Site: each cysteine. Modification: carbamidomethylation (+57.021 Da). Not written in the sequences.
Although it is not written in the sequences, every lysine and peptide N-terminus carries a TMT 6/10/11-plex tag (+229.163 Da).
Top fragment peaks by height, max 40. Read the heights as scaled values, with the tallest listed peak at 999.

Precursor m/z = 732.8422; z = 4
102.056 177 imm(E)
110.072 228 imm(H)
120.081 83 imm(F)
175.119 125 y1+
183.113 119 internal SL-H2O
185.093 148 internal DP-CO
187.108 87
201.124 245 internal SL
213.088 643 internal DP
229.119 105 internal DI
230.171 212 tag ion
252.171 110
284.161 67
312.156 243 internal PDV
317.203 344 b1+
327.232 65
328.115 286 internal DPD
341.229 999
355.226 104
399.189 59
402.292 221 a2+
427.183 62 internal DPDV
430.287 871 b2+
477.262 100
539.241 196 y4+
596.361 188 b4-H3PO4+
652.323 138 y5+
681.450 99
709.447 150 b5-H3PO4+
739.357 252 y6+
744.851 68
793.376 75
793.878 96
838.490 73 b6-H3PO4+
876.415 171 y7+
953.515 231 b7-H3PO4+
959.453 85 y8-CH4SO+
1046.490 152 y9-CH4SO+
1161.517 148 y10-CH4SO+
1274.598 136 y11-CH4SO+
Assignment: SLPS[+79.9663]LEDIDPDVLDSM[+15.9949]HSLGCFR
Estimated probability: 99%
Chemical formula: C119[13C]4H196N30[15N]O45PS2; Calculated mass: 2927.3285 Da; Explained intensity: 76%; Cleavages seen: 7 of 22; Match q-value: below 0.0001; Protein match: Serine/threonine-protein kinase BRSK2 (Brsk2, Q69Z98); Position in protein: 292-314; Taxon: Mus musculus; Residues the ladder does not order: P3-M16, G20-F22

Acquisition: Taxon: Mus musculus. Phosphoproteomics of mouse models of neurodegeneration (CK-p25, 5XFAD, Tau P301S) in hippocampus and cortex, compared with wild-type or control mice. TMT-multiplexed peptides were enriched for phosphotyrosine, MAPK/CDK substrate motifs or global phosphopeptides. The digesting enzyme was trypsin. The spectra were recorded with HCD fragmentation.